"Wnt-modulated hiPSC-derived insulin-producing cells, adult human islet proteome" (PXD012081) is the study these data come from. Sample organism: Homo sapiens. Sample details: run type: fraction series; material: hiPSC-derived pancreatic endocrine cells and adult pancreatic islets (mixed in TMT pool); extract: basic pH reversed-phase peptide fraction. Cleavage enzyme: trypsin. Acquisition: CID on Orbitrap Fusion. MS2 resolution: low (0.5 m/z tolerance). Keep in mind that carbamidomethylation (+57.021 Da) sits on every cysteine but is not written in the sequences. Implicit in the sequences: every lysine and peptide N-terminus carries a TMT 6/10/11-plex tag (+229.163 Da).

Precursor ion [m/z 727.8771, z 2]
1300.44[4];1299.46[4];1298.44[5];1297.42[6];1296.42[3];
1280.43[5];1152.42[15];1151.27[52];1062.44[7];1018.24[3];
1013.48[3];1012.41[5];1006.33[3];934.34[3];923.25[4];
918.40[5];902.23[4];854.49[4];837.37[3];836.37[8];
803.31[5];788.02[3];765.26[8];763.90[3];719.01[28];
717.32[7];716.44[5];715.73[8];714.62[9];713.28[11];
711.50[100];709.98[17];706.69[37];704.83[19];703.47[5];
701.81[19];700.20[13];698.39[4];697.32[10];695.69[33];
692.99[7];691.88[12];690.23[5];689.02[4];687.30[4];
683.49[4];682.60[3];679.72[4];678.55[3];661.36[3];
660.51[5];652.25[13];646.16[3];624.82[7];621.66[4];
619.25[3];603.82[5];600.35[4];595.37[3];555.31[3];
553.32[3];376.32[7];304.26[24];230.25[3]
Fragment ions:
y2: 304.26
b2: 553.32
y5: 619.25
b3: 652.25
y6: 690.23
prec-H2O++: 719.01
b4: 765.26
y7: 803.31
b5: 836.37
b5 isotope: 837.37
y9: 1062.44
b9: 1280.43
Best hit: YCVLASLDER
Confidence in the match: secure
PTMs: only the fixed ones
Elemental formula: C60[13C]4H104N15[15N]O20S
Precursor error: -2.9 ppm
Intensity explained: 18%
Bonds covered: 7 of 9
Source protein: Serine/threonine-protein kinase mTOR (MTOR, P42345)